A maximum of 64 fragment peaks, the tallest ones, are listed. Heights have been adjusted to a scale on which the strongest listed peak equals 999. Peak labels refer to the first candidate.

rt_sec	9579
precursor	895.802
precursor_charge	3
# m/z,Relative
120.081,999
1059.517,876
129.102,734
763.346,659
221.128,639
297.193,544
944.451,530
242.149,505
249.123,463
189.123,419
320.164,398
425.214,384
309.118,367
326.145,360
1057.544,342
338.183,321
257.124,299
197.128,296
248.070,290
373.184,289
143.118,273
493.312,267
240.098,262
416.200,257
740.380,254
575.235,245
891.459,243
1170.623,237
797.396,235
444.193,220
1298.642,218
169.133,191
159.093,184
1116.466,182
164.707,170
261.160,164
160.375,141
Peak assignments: {"imm. F": 120.08, "int(PV-CO)": 169.13, "y2": 189.12, "int(PV)": 197.13, "int(IQ)": 242.15, "int(SC[+57.0215])": 248.07, "int(QQ)": 257.12, "int(FL)": 261.16, "int(PAK)": 297.19, "y3": 320.16, "b3": 338.18, "int(PFQ)": 373.18, "b4": 425.21, "int(PVSC[+57.0215])": 444.19, "int(PAKPV)": 493.31, "int(PVSC[+57.0215]M)": 575.24, "y7": 763.35, "b7": 797.40, "y8": 891.46, "b8": 944.45, "b9": 1057.54, "y10": 1059.52, "b10": 1170.62}
Peptide: LSHSPFQFLIQQSLPAKPVSC[+57.0215]MGL
Posterior probability: 0.90
Alternative assignments: none in contention
Modified residues: carbamidomethylation on C21
Calculated monoisotopic mass: 2684.3819 Da
Matched intensity: 67%
Cleavages seen: 11 of 23
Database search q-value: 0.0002
Protein: Dihydroorotate dehydrogenase (quinone) (pyrD, B4EVC3)
Taxon: Proteus mirabilis
Peptide ends: one end was not made by the enzyme
Order taken from the database: L1-H3, P5-Q7, Q11-L14, P15-A16, P18-C21, G23-L24

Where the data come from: The study covers Candida albicans and Proteus mirabilis HI4320. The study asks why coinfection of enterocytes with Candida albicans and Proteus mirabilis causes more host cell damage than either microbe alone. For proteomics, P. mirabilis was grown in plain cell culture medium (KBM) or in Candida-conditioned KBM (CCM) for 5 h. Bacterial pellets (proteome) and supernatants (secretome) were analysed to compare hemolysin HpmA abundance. Experimental condition: strain: HI4320; medium: KBM cell culture medium; treatment: none (unconditioned medium); time: 5 h. Proteolysis: trypsin. MS used: Q Exactive HF.